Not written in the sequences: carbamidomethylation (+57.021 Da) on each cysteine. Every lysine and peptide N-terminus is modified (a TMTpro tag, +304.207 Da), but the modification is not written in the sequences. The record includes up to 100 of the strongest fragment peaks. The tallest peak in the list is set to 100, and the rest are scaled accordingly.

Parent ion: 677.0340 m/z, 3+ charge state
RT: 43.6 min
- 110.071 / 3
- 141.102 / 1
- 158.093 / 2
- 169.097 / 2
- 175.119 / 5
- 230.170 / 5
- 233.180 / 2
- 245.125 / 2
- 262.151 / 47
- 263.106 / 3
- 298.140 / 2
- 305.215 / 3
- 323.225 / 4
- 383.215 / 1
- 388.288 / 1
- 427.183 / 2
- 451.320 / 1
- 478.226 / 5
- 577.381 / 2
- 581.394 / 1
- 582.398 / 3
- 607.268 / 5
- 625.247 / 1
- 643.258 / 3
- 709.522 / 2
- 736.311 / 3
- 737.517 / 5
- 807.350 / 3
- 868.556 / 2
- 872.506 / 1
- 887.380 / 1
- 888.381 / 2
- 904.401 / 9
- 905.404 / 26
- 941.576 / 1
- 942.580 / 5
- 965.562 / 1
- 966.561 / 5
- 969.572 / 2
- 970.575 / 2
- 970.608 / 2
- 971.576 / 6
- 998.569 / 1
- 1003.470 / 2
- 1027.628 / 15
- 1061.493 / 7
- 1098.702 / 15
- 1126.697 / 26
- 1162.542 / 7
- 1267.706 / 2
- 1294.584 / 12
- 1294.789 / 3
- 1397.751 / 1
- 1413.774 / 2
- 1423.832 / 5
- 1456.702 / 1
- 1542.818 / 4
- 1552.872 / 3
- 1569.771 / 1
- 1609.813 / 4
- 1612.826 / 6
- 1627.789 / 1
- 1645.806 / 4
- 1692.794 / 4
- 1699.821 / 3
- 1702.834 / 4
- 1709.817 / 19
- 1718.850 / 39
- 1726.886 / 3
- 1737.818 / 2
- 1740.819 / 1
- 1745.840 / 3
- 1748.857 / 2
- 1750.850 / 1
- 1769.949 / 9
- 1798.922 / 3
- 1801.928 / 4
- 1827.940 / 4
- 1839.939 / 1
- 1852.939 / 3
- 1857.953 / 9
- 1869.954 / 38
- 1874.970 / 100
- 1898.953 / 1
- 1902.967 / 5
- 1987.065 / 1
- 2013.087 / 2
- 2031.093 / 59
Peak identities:
- y1 +R, 175.12
- y2 +S, 262.15
- y4 +TD, 478.23
- y5 +E, 607.27
- y6 +E, 736.31
- y7 +A, 807.35
- y8 +P, 904.40
- y9 +V, 1003.47
- b1 +K, 737.52
- b2 +M, 868.56
- y1-NH3, 158.09
- y2-NH3, 245.13
- y8-NH3, 887.38
- a1, 709.52
- whole tag, 305.22
Matches:
  KMTGVPAEETDSR | probable
Calculated mass: 2028.0807 Da | Precursor error: -0.3 ppm | Explained intensity: 15% | Bonds covered: 10 of 12 | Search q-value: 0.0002 | Protein's organism: Rattus norvegicus | Precursor neutral mass: 2028.080 Da

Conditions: Taxonomy: Rattus norvegicus. Recorded for this sample: material: hippocampus; time: young adult (8 weeks old at start); tmt mix: ethanol gavage and water gavage rats; fraction: 3. Proteins were digested with trypsin. Instrument for these spectra: Q Exactive HF.